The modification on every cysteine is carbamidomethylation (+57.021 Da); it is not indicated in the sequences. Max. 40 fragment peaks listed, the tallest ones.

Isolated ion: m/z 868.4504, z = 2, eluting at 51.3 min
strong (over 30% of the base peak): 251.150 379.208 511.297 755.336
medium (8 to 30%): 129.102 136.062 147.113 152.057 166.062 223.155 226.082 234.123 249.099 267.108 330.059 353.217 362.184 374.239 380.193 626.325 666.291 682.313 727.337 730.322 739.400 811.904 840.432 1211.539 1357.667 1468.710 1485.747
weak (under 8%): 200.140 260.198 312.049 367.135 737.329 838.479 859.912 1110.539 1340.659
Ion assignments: y1 147.113, y2 260.198, y3 374.239, y4 511.297, y5 626.325, y7 838.479, y12 1485.747, y13^2 811.904, b2 251.150, b3 379.208, y1-H2O 129.102, y11-NH3 1340.659, y12-NH3 1468.710, b3-NH3 362.184, a2 223.155, int(DHN) 367.135
Match: LHQNYNQVIDHNLK (near certain)
Elemental formula: C76H118N24O23
Theoretical neutral mass: 1734.8802 Da
Precursor error: +3.5 ppm
Share of listed intensity explained: 51%
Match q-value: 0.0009
Protein match: Acetoacetyl-CoA synthetase (sur-5, Q21166)
Residues: 102-115
Neutral mass: 1734.886 Da

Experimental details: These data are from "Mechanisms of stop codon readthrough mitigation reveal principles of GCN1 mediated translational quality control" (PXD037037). The study covers Caenorhabditis elegans and Homo sapiens. The peptides come from proteins digested with trypsin. Acquired on Q Exactive HF with HCD.